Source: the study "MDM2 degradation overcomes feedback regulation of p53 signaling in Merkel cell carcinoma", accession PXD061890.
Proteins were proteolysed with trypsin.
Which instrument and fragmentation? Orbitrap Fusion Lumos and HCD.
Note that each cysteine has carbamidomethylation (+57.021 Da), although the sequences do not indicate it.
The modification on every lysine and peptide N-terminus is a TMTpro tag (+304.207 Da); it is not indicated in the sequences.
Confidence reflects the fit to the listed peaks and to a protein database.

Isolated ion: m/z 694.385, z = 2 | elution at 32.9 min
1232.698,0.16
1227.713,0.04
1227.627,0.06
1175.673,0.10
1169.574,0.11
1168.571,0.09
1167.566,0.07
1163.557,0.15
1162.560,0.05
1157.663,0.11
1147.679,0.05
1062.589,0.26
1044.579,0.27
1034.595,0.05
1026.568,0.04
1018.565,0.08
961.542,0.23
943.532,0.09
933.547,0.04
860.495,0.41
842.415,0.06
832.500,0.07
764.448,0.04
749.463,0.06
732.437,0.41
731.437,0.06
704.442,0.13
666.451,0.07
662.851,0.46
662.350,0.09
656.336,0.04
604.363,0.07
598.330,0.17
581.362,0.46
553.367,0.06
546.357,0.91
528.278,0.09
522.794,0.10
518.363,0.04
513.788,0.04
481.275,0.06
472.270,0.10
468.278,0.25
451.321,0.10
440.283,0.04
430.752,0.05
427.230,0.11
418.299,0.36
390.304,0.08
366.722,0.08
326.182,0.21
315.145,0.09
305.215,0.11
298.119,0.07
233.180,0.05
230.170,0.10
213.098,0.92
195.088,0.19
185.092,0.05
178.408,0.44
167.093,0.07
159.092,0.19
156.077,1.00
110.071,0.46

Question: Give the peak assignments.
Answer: 156.077 is y1 +H | 213.098 is y2 +G | 326.182 is y3 +L | 427.230 is y4 +T | 528.278 is y5 +T | 656.336 is y6 +Q | 842.415 is y7 +W | 418.299 is b1 +L | 546.357 is b2 +Q | 732.437 is b3 +W | 860.495 is b4 +Q | 961.542 is b5 +T | 1062.589 is b6 +T | 1175.673 is b7 +L | 1232.698 is b8 +G | 195.088 is y2-H2O | 943.532 is b5-H2O | 1044.579 is b6-H2O | 1157.663 is b7-H2O | 390.304 is a1 | 518.363 is a2 | 704.442 is a3 | 832.500 is a4 | 933.547 is a5 | 1034.595 is a6 | 1147.679 is a7 | 315.145 is internal QW | 110.071 is Imm-H | 159.092 is Imm-W | 305.215 is cleaved tag

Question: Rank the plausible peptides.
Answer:
1. LQWQTTLGH - very high, 99%

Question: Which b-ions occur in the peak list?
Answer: b1, b2, b3, b4, b5, b6, b7 and b8.

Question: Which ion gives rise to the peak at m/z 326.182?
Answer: At m/z 326.182: y3, corresponding to the last 3 residues (LGH), charge 1+.

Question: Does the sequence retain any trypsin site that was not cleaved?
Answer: It has none.